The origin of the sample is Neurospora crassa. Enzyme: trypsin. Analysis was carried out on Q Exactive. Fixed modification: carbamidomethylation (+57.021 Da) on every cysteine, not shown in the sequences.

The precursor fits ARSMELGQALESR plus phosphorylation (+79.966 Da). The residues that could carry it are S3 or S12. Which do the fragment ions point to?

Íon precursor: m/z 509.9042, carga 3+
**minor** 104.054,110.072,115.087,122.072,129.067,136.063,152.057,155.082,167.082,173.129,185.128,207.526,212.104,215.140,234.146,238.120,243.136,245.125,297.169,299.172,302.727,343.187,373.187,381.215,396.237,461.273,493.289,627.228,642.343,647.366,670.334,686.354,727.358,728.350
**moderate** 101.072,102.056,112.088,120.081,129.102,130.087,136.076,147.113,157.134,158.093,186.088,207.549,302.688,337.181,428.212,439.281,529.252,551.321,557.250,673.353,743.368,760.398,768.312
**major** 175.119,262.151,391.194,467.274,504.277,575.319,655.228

What is seen for y2 at 262.151, y5 at 575.319 and b5 at 655.228 fits S3 and does not fit S12. Site: S3. Peptide: ARS[Phospho]MELGQALESR.

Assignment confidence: 99%
Peaks accounted for:
101.072  imm Q
102.056  imm E
104.054  imm M
112.088  imm R-NH3
157.134  int(AL-CO)
158.093  y1-NH3
175.119  y1
185.128  int(AL)
186.088  int(GQ)
215.140  int(EL-CO)
243.136  int(EL)
245.125  y2-NH3
262.151  y2
297.169  b3-H3PO4
299.172  int(LGQ)
343.187  y6-H2O++
373.187  y3-H2O
391.194  y3
428.212  b4-H3PO4
504.277  y4
557.250  b5-H3PO4
575.319  y5
627.228  a5
655.228  b5
670.334  b6-H3PO4
686.354  y6-NH3
727.358  b7-H3PO4
743.368  y7-NH3
760.398  y7
768.312  b6